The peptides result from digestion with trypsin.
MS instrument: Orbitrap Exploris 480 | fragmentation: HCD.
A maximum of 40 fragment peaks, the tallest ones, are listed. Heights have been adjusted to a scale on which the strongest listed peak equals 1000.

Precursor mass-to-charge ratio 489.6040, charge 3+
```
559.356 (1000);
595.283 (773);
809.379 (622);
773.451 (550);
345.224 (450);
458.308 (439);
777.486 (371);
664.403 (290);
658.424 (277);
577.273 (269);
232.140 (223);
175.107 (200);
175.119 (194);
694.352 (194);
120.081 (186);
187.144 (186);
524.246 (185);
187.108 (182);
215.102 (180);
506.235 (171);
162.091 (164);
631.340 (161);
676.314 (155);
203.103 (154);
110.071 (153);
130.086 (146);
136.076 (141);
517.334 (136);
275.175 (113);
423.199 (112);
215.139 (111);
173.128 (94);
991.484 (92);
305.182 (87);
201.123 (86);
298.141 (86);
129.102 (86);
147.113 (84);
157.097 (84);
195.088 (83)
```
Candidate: HGVETAVDVTLLGR - 0.99
PTMs: none | Chemical formula: C63H107N19O21 | Protein match: Phosphate-specific transport system accessory protein PhoU (phoU, A0A2A2UH92)
Peak assignments: 110.071 [imm(H)], 129.102 [int GV-28], 157.097 [int GV], 173.128 [int VT-28], 175.119 [y1], 187.108 [int VD-28], 187.144 [int TL-28], 195.088 [b2], 201.123 [int VT], 215.102 [int VD], 215.139 [int TL], 232.140 [y2], 345.224 [y3], 423.199 [b4], 458.308 [y4], 506.235 [b5-18], 524.246 [b5], 559.356 [y5], 577.273 [b6-18], 595.283 [b6], 658.424 [y6], 694.352 [b7], 773.451 [y7], 809.379 [b8], 991.484 [b10-18]